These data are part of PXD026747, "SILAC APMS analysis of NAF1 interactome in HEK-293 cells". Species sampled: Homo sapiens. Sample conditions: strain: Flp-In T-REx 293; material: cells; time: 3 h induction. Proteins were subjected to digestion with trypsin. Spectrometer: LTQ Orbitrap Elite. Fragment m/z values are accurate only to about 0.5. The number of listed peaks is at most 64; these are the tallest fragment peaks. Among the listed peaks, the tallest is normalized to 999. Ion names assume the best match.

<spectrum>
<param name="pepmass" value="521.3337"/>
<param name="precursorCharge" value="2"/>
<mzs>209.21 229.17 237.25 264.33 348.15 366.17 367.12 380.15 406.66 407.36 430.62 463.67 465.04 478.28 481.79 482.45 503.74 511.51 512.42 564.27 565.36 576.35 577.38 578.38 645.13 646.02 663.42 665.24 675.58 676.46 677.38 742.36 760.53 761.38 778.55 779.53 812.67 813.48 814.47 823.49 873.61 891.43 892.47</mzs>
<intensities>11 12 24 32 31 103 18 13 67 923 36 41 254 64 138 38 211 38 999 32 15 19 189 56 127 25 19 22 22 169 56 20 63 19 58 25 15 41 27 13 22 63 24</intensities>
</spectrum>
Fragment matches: 264.33 (y2 +IK(+4)) | 478.28 (y4 +TI) | 577.38 (y5 +V) | 676.46 (y6 +V) | 813.48 (y7 +H) | 407.36 (y7^2+) | 366.17 (b3 +LDH) | 564.27 (b5 +VV) | 665.24 (b6 +T) | 778.55 (b7 +I) | 891.43 (b8 +I) | 348.15 (b3-18) | 760.53 (b7-18) | 873.61 (b8-18) | 465.04 (y8^2+ or b4) | 512.42 (prec-18^2+) | 367.12 (b3 isotope) | 565.36 (b5 isotope) | 578.38 (y5 isotope) | 677.38 (y6 isotope) | 779.53 (b7 isotope) | 814.47 (y7 isotope) | 892.47 (b8 isotope)
ID: LDHVVTIIK(+4) - 99%
Mods: a SILAC label on K9; Molecular formula: C48H80[2H]4N12O13; Monoisotopic mass: 1040.6532 Da; Mass error: -0.3 ppm; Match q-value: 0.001; From protein: Protein arginine N-methyltransferase 1 (PRMT1, Q99873); Precursor neutral mass: 1040.653 Da